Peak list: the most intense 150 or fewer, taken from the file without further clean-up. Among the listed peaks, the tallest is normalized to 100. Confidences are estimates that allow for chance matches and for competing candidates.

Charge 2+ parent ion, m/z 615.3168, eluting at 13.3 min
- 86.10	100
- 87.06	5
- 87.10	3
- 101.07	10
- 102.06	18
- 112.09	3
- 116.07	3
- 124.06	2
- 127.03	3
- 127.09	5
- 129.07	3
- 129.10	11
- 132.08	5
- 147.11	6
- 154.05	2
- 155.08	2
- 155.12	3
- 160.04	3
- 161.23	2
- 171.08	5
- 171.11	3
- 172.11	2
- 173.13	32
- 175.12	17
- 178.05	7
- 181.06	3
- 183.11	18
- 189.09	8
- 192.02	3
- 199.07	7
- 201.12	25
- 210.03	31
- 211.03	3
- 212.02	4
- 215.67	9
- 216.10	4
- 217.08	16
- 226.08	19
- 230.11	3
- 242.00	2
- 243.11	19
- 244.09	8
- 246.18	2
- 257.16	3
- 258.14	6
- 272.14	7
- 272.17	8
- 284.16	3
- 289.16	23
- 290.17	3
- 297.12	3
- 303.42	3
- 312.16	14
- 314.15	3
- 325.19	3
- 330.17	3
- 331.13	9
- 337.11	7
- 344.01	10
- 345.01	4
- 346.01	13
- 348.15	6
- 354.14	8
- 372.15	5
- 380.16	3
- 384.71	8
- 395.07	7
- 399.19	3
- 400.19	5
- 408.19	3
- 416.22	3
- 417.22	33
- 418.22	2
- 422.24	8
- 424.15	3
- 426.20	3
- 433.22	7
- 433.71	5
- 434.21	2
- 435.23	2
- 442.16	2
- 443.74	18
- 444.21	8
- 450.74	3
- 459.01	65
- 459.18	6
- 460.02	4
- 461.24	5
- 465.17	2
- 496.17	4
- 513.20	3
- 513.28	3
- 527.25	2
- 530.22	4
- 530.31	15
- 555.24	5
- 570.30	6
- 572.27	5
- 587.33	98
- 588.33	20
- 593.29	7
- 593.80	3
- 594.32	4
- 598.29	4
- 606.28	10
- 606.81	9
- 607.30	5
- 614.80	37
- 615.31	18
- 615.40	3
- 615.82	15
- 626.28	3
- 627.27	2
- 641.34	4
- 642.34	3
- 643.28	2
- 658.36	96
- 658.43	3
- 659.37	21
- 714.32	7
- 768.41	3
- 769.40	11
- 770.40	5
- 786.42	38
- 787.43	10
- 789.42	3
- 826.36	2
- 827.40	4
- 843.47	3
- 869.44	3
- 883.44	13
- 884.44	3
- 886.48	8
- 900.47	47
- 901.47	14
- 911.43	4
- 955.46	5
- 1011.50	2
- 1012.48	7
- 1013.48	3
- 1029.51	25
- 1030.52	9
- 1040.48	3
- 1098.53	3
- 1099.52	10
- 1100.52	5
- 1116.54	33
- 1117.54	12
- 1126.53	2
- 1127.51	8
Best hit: ISENQAGLQNR
Confidence in the match: 0.99
Alternative assignments: none
Explained intensity: 66%; Protein match: OmpA-like domain-containing protein (NITINOP_1633, A0A0S4KTJ3); Residues: 87-97; Taxon: Candidatus Nitrospira; Observed mass: 1228.619 Da; Order taken from the database: none
Fragment ions: {"86.10": "L/I immonium", "87.06": "N immonium", "87.10": "L/I immonium isotope", "101.07": "Q immonium", "102.06": "E immonium", "112.09": "R-NH3 immonium", "129.07": "int. AG", "171.11": "int. GL", "173.13": "a(2)+", "175.12": "y(1)+", "183.11": "b(2)-H2O+", "189.09": "int. SE-CO", "199.07": "int. SE-H2O", "201.12": "b(2)+", "216.10": "int. EN-CO", "217.08": "int. SE", "226.08": "int. EN-H2O", "243.11": "int. NQ", "244.09": "int. EN", "272.14": "y(2)-NH3+", "289.16": "y(2)+", "290.17": "y(2)+ isotope", "312.16": "b(3)-H2O+", "314.15": "int. NQA", "330.17": "b(3)+", "331.13": "int. SEN", "354.14": "int. ENQ-H2O", "372.15": "int. ENQ", "400.19": "y(3)-NH3+", "416.22": "a(4)+", "417.22": "y(3)+", "418.22": "y(3)+ isotope", "426.20": "b(4)-H2O+", "444.21": "b(4)+", "450.74": "y(8)++", "459.18": "int. SENQ", "513.28": "y(4)-NH3+", "530.31": "y(4)+", "555.24": "b(5)-NH3+", "570.30": "y(5)-NH3+", "572.27": "b(5)+", "587.33": "y(5)+", "588.33": "y(5)+ isotope", "606.81": "precursor-NH3++", "607.30": "precursor-NH3++ isotope", "626.28": "b(6)-NH3+", "641.34": "y(6)-NH3+", "642.34": "y(6)-NH3+ isotope", "658.36": "y(6)+", "659.37": "y(6)+ isotope", "769.40": "y(7)-NH3+", "770.40": "y(7)-NH3+ isotope", "786.42": "y(7)+", "787.43": "y(7)+ isotope", "883.44": "y(8)-NH3+", "884.44": "y(8)-NH3+ isotope", "900.47": "y(8)+", "901.47": "y(8)+ isotope", "1011.50": "y(9)-H2O+", "1012.48": "y(9)-NH3+", "1013.48": "y(9)-NH3+ isotope", "1029.51": "y(9)+", "1030.52": "y(9)+ isotope", "1098.53": "y(10)-H2O+", "1099.52": "y(10)-NH3+", "1116.54": "y(10)+", "1117.54": "y(10)+ isotope"}

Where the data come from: Origin (species): Candidatus Nitrospira inopinata. The digestion used trypsin. Fragmentation: HCD; instrument: Q Exactive HF.